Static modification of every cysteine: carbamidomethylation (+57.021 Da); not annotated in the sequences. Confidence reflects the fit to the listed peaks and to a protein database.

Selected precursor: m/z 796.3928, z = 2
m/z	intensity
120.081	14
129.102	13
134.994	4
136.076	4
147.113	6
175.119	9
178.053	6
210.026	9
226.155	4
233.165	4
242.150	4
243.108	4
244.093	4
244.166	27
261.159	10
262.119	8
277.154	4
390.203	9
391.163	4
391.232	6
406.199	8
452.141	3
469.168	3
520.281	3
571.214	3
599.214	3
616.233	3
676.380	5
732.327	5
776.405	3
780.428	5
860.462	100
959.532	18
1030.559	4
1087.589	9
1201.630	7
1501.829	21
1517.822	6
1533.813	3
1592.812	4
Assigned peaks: [(175.119, "y1"), (676.380, "y5"), (860.462, "y7"), (959.532, "y8"), (1030.559, "y9"), (1087.589, "y10"), (1201.630, "y11"), (262.119, "b2"), (391.163, "b3"), (732.327, "b7"), (616.233, "b6-NH3"), (242.150, "internal-QL"), (243.108, "internal-NGA"), (244.093, "internal-NE"), (120.081, "imm(F)"), (136.076, "imm(Y)")]
Likeliest peptide: FNENGAVPSPYQLR (0.99)
PTMs: none
Precursor mass error: -5.0 ppm
Explained intensity: 55%
Backbone bonds with an ion: 8 of 13
Protein's organism: Saccharomyces cerevisiae
Precursor neutral mass: 1590.771 Da
Order not fixed by the main ion series: F1-N2, P8-S9, P10-L13

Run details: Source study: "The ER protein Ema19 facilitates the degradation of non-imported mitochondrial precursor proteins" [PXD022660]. Species in the dataset: Chlamydomonas reinhardtii and Saccharomyces cerevisiae. Sample conditions: material: cell lysate; medium: full medium with 2% glucose; extract: GFP-Trap co-immunoprecipitation, on-bead tryptic digest. Digestion of the proteins employed trypsin. Spectra from Q Exactive HF. The peak lists were processed by MaxQuant, which moves fragments of known charge to their 1+ m/z.